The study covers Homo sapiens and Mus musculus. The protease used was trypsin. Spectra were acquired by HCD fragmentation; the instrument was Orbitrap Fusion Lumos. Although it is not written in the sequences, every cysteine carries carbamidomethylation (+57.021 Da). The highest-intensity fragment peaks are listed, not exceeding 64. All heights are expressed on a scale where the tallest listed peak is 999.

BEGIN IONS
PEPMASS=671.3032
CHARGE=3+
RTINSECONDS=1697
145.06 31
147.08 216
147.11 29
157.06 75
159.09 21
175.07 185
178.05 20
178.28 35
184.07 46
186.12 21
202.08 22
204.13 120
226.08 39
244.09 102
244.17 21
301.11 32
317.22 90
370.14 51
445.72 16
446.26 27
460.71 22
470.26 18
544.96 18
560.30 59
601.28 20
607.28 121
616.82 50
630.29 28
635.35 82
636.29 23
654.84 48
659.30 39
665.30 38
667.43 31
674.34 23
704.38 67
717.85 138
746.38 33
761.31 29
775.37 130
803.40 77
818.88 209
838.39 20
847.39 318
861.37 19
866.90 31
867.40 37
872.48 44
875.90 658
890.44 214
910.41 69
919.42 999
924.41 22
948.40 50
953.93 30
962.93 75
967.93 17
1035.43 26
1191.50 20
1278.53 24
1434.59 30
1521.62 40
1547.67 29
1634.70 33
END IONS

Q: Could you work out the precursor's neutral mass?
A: A neutral mass of 2010.888 Da follows from (m/z − 1.00728) × 3.

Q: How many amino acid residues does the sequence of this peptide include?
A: 20 residues in total.

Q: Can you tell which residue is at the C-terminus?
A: K, lysine.

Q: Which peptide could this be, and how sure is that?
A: SSSGGSDSDRSVSGWNELGK
Chance of being right: 99%
Competing matches: none found

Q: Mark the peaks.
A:
- 147.11: y1
- 204.13: y2
- 317.22: y3
- 446.26: y4
- 560.30: y5
- 746.38: y6
- 803.40: y7
- 890.44: y8
- 445.72: y8^2
- 616.82: y11^2
- 674.34: y12^2
- 717.85: y13^2
- 775.37: y14^2
- 818.88: y15^2
- 847.39: y16^2
- 875.90: y17^2
- 919.42: y18^2
- 962.93: y19^2
- 175.07: b2
- 186.12: y2-H2O
- 838.39: y16-H2O^2
- 866.90: y17-H2O^2
- 867.40: y17-NH3^2
- 910.41: y18-H2O^2
- 953.93: y19-H2O^2
- 157.06: b2-H2O
- 244.09: b3-H2O
- 301.11: b4-H2O
- 1434.59: b15-H2O
- 147.08: a2
- 665.30: precursor-H2O^3
- 145.06: SG internal
- 184.07: SGG-H2O internal
- 202.08: SGG internal
- 159.09: immonium W